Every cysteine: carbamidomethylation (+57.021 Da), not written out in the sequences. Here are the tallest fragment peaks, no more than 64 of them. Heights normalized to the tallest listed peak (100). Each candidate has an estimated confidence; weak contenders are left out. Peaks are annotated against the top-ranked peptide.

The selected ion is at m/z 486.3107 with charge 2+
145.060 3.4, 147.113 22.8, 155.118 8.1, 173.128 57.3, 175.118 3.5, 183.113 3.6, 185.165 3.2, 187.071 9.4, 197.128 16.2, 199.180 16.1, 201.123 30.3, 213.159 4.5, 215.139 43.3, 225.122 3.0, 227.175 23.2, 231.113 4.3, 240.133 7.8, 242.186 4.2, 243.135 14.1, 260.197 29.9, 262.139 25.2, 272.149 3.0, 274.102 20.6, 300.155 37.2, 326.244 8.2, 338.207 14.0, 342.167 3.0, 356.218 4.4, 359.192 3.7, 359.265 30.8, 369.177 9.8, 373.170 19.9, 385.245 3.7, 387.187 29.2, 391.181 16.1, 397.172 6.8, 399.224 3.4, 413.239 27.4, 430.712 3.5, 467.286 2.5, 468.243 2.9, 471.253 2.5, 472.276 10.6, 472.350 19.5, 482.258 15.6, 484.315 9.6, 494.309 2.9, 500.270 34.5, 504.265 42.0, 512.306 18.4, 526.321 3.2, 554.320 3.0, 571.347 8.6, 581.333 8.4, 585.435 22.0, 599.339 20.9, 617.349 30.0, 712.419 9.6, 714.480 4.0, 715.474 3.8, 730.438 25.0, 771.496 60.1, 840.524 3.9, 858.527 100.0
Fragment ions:
  147.113 y1
  260.197 y2
  359.265 y3
  472.350 y4
  585.435 y5
  714.480 y6
  771.496 y7
  858.527 y8
  201.123 b2
  387.187 b4
  500.270 b5
  712.419 b7
  242.186 y2-H2O
  840.524 y8-H2O
  183.113 b2-H2O
  240.133 b3-H2O
  369.177 b4-H2O
  482.258 b5-H2O
  173.128 a2
  359.192 a4
  472.276 a5
  145.060 SG internal
  185.165 LV-CO internal
  187.071 GE internal
  199.180 LL-CO internal
  213.159 LV internal
  227.175 LL internal
  274.102 SGE internal
  300.155 GEL internal
  326.244 LLV internal
  413.239 GELL internal
Top candidate: LSGELLVLK - 0.85 or ISGELLVLK - 0.10
I/L variants: identical fragment masses.
Modifications: none
Formula: C45H82N10O13
Calculated mass: 970.6063 Da
Precursor mass error: +0.6 ppm
Share of listed intensity explained: 64%
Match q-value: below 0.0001
Neutral mass: 970.607 Da
Stretches of unproven order: none
Probably mixed in: EILLLEDK (2+), giving b2 243.135, y2 262.139, b3 356.218, y3 391.181, y4 504.265, y5 617.349, y6 730.438

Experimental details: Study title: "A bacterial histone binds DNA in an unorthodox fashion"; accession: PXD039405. Sample conditions: organism: Bdellovibrio bacteriovorus; material: cells; extract: whole cell extract; method: Q Exactive, HCD, 120 min gradient. Cleaved with trypsin. For these spectra the fragmentation method was HCD.